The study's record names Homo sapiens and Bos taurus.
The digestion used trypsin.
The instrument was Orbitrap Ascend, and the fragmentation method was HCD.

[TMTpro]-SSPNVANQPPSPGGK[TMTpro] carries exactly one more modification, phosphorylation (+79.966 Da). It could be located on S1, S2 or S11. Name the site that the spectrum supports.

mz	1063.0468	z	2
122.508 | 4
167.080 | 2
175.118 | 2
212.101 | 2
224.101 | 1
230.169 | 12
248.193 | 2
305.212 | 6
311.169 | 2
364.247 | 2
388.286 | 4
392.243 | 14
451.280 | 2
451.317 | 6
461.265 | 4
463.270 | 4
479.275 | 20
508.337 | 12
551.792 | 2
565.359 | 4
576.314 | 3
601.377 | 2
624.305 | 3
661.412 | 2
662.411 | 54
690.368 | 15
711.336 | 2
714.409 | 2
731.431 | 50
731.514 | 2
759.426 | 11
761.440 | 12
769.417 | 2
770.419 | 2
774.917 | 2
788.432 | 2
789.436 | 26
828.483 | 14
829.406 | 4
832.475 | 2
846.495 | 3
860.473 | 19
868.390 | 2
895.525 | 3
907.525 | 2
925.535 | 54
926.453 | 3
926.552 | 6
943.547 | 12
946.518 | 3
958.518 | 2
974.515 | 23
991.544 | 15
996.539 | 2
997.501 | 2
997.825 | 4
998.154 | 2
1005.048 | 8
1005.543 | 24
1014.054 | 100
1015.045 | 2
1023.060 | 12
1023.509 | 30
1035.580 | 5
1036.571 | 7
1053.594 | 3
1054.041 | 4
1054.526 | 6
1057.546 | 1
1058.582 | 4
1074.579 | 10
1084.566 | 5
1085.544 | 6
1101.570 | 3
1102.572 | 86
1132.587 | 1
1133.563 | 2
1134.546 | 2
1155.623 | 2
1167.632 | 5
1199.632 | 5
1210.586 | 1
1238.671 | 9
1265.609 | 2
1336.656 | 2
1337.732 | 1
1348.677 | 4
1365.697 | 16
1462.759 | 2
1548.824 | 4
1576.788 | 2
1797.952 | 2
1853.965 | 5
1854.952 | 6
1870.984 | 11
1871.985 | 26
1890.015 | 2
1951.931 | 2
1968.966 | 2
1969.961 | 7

b5 at 789.436, y7 at 1023.509 and b8 at 1102.572 can be matched with the modification on S11, but not with it on S2. The assignment to S11 agrees with b5 at 789.436, y7 at 1023.509 and b8 at 1102.572, while the assignment to S1 does not. The residue carrying it is S11: [TMTpro]-SSPNVANQPPS[Phospho]PGGK[TMTpro].

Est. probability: 0.99
Assigned peaks: 1014.054 -> prec-H3PO4²⁺, 1102.572 -> b8, 662.411 -> y4, 925.535 -> y7-H3PO4, 731.431 -> y5-H3PO4, 1023.509 -> y7, 789.436 -> b5, 974.515 -> b7, 479.275 -> b2, 860.473 -> b6, 1365.697 -> b11-H3PO4, 690.368 -> b4, 392.243 -> b1, 828.483 -> y6-H3PO4, 508.337 -> y2, 761.440 -> a5, 1074.579 -> a8, 1238.671 -> y10-H3PO4, 1085.544 -> b8-NH3, 451.317 -> y1, 1054.526 -> prec-NH3²⁺, 305.212 -> intact tag, 1167.632 -> y9-H3PO4, 1199.632 -> b9, 1084.566 -> b8-H2O, 829.406 -> y5, 463.270 -> y7-H3PO4²⁺, 565.359 -> y3, 1054.041 -> prec-H2O²⁺, 461.265 -> b2-H2O, 1548.824 -> y13-H3PO4, 624.305 -> y9-H2O²⁺, 1053.594 -> y8-H3PO4, 946.518 -> a7, 926.453 -> y6, 1336.656 -> y10, 1265.609 -> y9, 451.280 -> a2, 1134.546 -> y8-NH3, 212.101 -> int. PN, 1576.788 -> b14-H3PO4, 364.247 -> a1, 832.475 -> a6, 1462.759 -> b12-H3PO4, 1133.563 -> y8-H2O, 774.917 -> y13-H3PO4²⁺, 311.169 -> int. PNV, 1337.732 -> y11-H3PO4